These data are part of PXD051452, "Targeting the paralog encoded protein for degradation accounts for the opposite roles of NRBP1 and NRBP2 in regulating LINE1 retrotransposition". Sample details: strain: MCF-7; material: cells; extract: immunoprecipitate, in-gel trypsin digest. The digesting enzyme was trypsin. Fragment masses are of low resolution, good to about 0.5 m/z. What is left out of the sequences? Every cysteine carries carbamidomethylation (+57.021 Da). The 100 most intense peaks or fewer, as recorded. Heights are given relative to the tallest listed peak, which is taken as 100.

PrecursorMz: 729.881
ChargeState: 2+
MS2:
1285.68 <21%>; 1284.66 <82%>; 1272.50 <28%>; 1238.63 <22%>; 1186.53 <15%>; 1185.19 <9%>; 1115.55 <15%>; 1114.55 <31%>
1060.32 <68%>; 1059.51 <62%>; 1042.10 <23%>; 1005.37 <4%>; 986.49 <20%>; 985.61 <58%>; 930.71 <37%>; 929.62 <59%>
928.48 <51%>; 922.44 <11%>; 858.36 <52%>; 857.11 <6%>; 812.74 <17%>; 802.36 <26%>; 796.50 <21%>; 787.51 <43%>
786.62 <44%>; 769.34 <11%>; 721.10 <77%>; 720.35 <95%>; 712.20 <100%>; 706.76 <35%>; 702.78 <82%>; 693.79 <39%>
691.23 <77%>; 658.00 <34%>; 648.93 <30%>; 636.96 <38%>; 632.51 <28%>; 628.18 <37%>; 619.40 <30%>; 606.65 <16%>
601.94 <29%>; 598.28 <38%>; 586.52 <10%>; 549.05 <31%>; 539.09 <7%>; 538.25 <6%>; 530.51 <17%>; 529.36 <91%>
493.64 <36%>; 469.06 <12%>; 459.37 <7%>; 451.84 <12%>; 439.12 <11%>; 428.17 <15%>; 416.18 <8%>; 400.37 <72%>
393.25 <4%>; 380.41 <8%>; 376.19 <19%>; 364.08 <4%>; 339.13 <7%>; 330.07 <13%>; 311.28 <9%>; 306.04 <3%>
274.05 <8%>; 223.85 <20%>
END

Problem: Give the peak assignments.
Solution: y3 +PKR at 400.37, y4 +E at 529.36, y6 +KE at 786.62, y8 +AA at 928.48, y9 +G at 985.61, y9++ at 493.64, y10 +E at 1114.55, y12 +SA at 1272.50, y12++ at 636.96, b3 +VSS at 274.05, b11 at 1059.51, b13 +PK at 1284.66, y6-NH3 at 769.34, y4 iso1 at 530.51, y9 iso1 at 986.49, y10 iso1 at 1115.55, b13 iso1 at 1285.68

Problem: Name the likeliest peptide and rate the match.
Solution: VSSAEGAAKEEPKR
Conf.: 99%

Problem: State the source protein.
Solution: Non-histone chromosomal protein HMG-14 (HMGN1, P05114), residues 6 to 19.

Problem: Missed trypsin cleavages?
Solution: Yes, 2: after K9 and K13.

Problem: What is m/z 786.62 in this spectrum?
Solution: What appears at m/z 786.62 is y6, namely the last 6 residues (KEEPKR), charge 1+.

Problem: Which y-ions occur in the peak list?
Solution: y3, y4, y6, y8, y9, y10 and y12.